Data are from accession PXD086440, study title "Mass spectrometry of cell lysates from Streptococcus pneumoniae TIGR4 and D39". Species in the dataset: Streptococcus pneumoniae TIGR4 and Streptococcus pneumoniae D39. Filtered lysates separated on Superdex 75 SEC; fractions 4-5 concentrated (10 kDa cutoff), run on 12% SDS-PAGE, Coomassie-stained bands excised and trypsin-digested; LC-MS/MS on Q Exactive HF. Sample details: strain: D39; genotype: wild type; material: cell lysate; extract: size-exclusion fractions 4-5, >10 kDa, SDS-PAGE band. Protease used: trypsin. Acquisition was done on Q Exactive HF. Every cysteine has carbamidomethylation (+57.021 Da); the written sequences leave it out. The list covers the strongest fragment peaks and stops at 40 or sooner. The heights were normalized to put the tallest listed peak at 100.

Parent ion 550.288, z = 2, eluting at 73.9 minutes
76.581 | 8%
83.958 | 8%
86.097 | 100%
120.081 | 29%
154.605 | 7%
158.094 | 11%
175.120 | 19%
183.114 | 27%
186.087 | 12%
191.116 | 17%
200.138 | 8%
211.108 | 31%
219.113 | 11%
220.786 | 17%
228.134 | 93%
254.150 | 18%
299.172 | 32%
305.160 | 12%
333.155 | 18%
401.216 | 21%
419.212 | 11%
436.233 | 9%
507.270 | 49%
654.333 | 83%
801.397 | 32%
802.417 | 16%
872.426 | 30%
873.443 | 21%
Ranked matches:
  LNAFFANFR [very strong]
PTMs: none
Theoretical neutral mass: 1098.5611 Da
Share of listed intensity explained: 81%
Neutral mass: 1098.561 Da
Order not fixed by the main ion series: L1-N2, N7-F8
Fragment matches: imm L/I 86.097; b2 228.134; y5 654.333; y4 507.270; y6 801.397; b3 299.172; b2-NH3 211.108; y7 872.426; imm F 120.081; y1 175.120; internal-NAF 333.155; internal-AF-CO 191.116; y2-NH3 305.160; internal-NA 186.087; internal-AF 219.113; y3-NH3 419.212; y1-NH3 158.094; y3 436.233; a2 200.138